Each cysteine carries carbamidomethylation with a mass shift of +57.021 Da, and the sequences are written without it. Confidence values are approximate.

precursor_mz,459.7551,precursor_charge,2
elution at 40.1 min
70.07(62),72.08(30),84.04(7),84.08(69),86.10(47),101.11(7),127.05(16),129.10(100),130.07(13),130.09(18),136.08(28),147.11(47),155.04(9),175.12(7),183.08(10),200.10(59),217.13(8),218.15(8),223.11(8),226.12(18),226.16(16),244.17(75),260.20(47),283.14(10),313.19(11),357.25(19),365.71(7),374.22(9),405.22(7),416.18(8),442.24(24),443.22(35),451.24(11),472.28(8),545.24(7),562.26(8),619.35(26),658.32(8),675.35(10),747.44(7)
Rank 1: GNKFDLPK
Conf.: 99%
Chemical formula: C42H67N11O12
Precursor error: -1.5 ppm
Share of listed intensity explained: 63%
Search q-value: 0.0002
Protein match: DUF4301 domain-containing protein (PBR_1929, D8DWA1)
Protein's organism: Segatella baroniae
Identified fragments:
m/z 70.07: imm P
m/z 84.08: imm K-NH3
m/z 86.10: imm L/I
m/z 101.11: imm K
m/z 129.10: y1-H2O
m/z 130.09: y1-NH3
m/z 147.11: y1
m/z 155.04: b2-NH3
m/z 226.16: y2-H2O
m/z 244.17: y2
m/z 283.14: b3-NH3
m/z 357.25: y3
m/z 365.71: y6-NH3^2+
m/z 374.22: y6^2+
m/z 451.24: precursor-NH3^2+
m/z 472.28: y4
m/z 545.24: b5-NH3
m/z 562.26: b5
m/z 619.35: y5
m/z 658.32: b6-NH3
m/z 675.35: b6
m/z 747.44: y6

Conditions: In terms of species, the sample is from Segatella baroniae B14. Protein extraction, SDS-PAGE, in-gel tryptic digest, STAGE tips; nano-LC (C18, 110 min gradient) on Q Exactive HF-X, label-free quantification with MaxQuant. Experimental condition: strain: B14; material: cells; medium: M2-B. The digest was prepared with trypsin. Fragmentation was done with HCD.